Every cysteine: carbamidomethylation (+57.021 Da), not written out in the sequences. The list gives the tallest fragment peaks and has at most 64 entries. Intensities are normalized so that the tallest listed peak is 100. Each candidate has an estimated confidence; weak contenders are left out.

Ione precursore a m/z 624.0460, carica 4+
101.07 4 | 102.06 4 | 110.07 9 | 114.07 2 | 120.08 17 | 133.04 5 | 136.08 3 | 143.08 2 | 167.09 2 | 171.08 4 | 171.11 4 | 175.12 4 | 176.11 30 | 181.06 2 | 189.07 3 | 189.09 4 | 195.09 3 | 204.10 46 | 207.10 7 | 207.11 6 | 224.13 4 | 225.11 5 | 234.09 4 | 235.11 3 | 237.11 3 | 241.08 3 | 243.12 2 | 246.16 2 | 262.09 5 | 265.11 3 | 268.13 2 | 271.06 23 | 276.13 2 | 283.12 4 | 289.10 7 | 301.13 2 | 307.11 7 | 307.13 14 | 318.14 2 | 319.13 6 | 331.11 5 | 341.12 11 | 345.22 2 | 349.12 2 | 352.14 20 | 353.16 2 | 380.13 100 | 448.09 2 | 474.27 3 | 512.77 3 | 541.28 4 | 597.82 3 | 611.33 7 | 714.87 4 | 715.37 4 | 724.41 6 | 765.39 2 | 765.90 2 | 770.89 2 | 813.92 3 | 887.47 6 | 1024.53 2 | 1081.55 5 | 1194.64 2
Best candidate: CTSFQENPTSFLGHYLHEVAR 0.99
Mods: only the fixed ones; Molecular formula: C110H161N31O34S; Theoretical neutral mass: 2492.1543 Da; Precursor mass error: +0.2 ppm; Matched intensity: 26%; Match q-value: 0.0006; Protein's organism: Rattus norvegicus; Neutral mass: 2492.155 Da; Termini: one end was not made by the enzyme; Order taken from the database: C1-T2, F4-N7, S10-F11
Ion assignments: [(175.12, "y1"), (246.16, "y2"), (345.22, "y3"), (474.27, "y4"), (611.33, "y5"), (724.41, "y6"), (887.47, "y7"), (1024.53, "y8"), (512.77, "y8^2+"), (1081.55, "y9"), (541.28, "y9^2+"), (1194.64, "y10"), (597.82, "y10^2+"), (714.87, "y12^2+"), (765.39, "y13^2+"), (813.92, "y14^2+"), (262.09, "b2"), (349.12, "b3"), (331.11, "b3-H2O"), (133.04, "a1"), (234.09, "a2"), (101.07, "Imm-Q"), (102.06, "Imm-E"), (110.07, "Imm-H"), (120.08, "Imm-F"), (136.08, "Imm-Y"), (715.37, "y12^2+ isotope"), (765.90, "y13^2+ isotope")]

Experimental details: Source organism: Rattus norvegicus. Recorded for this sample: method: nanoLC-MS/MS, data-dependent acquisition, label-free. Protein cleavage by trypsin.